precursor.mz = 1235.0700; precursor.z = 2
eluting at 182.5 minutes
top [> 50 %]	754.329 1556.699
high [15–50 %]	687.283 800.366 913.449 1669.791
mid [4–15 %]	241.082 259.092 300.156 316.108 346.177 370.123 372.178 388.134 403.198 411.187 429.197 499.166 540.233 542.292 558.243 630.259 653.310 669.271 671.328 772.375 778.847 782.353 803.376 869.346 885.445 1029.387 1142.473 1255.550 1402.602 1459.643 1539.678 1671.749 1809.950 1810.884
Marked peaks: 316.108 y2, 754.329 y6, 1029.387 y8, 1142.473 y9, 1255.550 y10, 1459.643 y12, 1556.699 y13, 778.847 y13 2+, 1669.791 y14, 300.156 b3, 429.197 b4, 558.243 b5, 687.283 b6, 800.366 b7, 913.449 b8, 1539.678 y13-NH3, 411.187 b4-H2O, 540.233 b5-H2O, 669.271 b6-H2O, 782.353 b7-H2O, 772.375 a7, 241.082 EE-H2O internal, 259.092 EE internal, 370.123 EEE-H2O internal, 372.178 IEE internal, 388.134 EEE internal
Peptide matches:
- GIEEEEILPGFILC(cam)DPNNLC(cam)H: 99%
Elemental formula: C107H165N27O36S2
Precursor mass error: -3.9 ppm
Measured neutral mass: 2468.125 Da
Stretches of unproven order: G1-E3, G10-F11, C14-D15, P16-L19, C20-H21

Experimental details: organism=Homo sapiens. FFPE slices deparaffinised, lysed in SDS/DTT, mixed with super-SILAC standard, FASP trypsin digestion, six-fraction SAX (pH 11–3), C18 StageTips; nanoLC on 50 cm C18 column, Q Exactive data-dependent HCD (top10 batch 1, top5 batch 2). Sample conditions: material: formalin-fixed paraffin-embedded tumor tissue; clinical group: diffuse large B-cell lymphoma; mixed: patient tumor and super-SILAC cell line standard; extract: tryptic peptides, strong anion exchange fractionation. Which fragmentation method? HCD.